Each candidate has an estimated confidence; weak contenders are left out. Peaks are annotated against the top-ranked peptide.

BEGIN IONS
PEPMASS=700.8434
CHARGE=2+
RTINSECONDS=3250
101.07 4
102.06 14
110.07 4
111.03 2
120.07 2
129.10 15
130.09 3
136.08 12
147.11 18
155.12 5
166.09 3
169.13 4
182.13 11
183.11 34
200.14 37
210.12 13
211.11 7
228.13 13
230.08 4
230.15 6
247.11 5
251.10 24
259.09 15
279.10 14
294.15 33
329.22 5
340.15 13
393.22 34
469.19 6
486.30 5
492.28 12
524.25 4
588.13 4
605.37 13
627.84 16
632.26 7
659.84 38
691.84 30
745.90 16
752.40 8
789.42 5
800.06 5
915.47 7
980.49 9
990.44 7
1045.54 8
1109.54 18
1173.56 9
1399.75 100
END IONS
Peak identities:
mz,ion
101.07,a1
102.06,E immonium
129.10,y1-H2O
130.09,y1-NH3
136.08,Y immonium
147.11,y1
200.14,a2
210.12,b2-H2O
211.11,b2-NH3
228.13,b2
230.15,y2-CH4SO
247.11,VM(ox) internal
259.09,EE internal
294.15,y2
329.22,y3-CH4SO
340.15,b3-NH3
393.22,y3
469.19,b4-NH3
492.28,y4
605.37,y5
632.26,b5-NH3
691.84,p-H2O++
752.40,y6
915.47,y7
1173.56,y9
Call: QVEEYM(ox)LVVM(ox)K - almost certain, 99%
Mods: oxidation on M6 and oxidation on M10
Mass error: -0.3 ppm
Matched intensity: 50%
Residues whose order the peaks leave open: Q1-V2

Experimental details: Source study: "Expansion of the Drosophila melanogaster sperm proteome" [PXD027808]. The material is from Drosophila melanogaster. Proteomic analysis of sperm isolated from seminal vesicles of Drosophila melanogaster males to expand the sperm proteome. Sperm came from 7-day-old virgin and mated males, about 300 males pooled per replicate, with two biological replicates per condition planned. Experimental condition: strain: w1118; material: sperm from seminal vesicles; time: 7 days old; medium: cornmeal medium. Peptides were produced with trypsin as the protease. Spectra were acquired on Q Exactive.